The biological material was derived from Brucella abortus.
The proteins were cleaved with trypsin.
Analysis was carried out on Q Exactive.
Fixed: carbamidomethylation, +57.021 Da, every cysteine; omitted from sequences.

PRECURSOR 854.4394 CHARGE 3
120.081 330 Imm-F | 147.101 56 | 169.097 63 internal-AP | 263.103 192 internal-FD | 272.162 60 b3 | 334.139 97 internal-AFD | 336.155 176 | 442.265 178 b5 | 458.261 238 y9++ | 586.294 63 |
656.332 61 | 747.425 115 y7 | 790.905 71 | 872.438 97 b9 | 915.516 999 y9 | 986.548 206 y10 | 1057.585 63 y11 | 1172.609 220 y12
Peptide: TGIAVTEAEIDAAFDAAPASTVEALK
Estimated confidence: 90%
PTMs: none | Molecular formula: C112H181N27O41 | Monoisotopic mass: 2560.2908 Da | Error: +2.2 ppm | Intensity explained: 87% | Species: Brucella abortus | Neutral mass: 2560.296 Da